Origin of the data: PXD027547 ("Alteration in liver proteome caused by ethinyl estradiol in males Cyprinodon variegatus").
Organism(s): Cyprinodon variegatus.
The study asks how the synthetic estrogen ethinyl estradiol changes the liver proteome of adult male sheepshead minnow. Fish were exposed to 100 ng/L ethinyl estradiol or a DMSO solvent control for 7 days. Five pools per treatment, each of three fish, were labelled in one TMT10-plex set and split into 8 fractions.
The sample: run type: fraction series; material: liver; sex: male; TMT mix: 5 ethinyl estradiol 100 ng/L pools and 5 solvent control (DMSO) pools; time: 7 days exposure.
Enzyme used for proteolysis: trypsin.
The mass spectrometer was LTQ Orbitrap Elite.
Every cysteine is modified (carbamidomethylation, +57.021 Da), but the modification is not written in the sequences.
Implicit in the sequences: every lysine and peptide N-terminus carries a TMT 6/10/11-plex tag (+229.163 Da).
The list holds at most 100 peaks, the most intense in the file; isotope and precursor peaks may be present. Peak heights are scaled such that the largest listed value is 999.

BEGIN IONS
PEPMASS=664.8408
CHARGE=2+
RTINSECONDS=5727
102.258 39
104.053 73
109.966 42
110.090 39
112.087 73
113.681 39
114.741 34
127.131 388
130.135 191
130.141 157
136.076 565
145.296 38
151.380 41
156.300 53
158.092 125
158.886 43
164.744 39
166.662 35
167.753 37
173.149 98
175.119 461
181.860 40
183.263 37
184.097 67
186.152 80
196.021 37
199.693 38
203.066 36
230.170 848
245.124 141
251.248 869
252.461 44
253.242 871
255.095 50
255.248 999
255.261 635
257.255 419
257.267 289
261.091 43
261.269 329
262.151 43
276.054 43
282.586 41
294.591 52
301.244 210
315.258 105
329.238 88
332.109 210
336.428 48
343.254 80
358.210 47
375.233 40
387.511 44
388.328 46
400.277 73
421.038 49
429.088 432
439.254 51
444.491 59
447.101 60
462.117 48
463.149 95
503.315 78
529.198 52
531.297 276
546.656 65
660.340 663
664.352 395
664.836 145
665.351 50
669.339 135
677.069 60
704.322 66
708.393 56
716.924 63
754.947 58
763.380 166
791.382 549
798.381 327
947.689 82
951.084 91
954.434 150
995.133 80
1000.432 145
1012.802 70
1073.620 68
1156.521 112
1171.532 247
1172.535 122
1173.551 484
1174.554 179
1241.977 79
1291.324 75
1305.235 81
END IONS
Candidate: VSDEMYLSR (very strong)
Modified residues: only the fixed ones | Formula: C54[13C]4H94N13[15N]O19S | Error: +1.9 ppm | Intensity explained: 39% | Bonds covered: 7 of 8 | Observed mass: 1327.667 Da | Residues the ladder does not order: S2-D3
Ions assigned: 175.119 y1 | 262.151 y2 | 375.233 y3 | 669.339 y5 | 798.381 y6 | 1000.432 y8 | 329.238 b1 | 531.297 b3 | 660.340 b4 | 791.382 b5 | 158.092 y1-NH3 | 245.124 y2-NH3 | 358.210 y3-NH3 | 301.244 a1 | 763.380 a5 | 664.836 precursor++ | 332.109 SDE internal | 463.149 SDEM internal | 104.053 Imm-M | 112.087 Imm-R-NH3 | 136.076 Imm-Y | 230.170 whole tag | 127.131 reporter | 130.135 reporter | 130.141 reporter